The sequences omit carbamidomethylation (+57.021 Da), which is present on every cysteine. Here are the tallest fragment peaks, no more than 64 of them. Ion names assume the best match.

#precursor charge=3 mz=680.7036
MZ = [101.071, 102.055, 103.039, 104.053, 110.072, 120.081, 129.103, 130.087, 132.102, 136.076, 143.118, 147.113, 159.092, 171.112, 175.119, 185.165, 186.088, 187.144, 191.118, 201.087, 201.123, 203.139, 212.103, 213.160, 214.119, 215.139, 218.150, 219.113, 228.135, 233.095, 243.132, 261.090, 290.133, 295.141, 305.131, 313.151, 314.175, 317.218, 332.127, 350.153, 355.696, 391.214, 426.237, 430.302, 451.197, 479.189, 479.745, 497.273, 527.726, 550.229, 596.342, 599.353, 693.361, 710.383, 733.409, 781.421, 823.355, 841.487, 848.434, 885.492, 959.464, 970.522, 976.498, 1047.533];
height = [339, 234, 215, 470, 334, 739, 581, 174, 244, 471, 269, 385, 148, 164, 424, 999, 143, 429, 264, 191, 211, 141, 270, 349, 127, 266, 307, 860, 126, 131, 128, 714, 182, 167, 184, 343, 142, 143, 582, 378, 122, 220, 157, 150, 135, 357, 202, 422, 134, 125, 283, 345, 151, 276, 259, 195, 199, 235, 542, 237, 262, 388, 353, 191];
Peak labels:
ion	m/z
y1 +K	147.113
y2 +A	218.150
y3 +V	317.218
y4 +L	430.302
y7 +STD	733.409
y8 +D	848.434
y9 +Q	976.498
y10 +A	1047.533
b2 +VI	213.160
y1-H2O	129.103
y1-NH3	130.087
y2-NH3	201.123
y9-NH3	959.464
y9-H2O++	479.745
a2	185.165
PNT-H2O internal	295.141
PNT internal	313.151
IPNT internal	426.237
PNTLA internal	497.273
PNTLAV internal	596.342
immonium Q	101.071
Best candidate: VIPNTLAVNAAQDSTDLVAK [good, 90%]
Modifications: none
Elemental formula: C88H150N24O31
Error: -0.4 ppm
Explained intensity: 36%
Bonds covered: 9 of 19
Organism: Homo sapiens
Order taken from the database: V1-I2, P3-A10, S14-D16

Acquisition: Sample organism: Homo sapiens. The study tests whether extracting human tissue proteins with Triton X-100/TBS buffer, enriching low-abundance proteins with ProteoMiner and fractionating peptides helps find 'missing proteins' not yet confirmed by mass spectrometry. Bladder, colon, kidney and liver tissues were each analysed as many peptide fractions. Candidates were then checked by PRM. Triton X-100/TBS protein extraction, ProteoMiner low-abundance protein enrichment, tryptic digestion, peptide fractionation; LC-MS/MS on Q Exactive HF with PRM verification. The peptide ions were fragmented by HCD.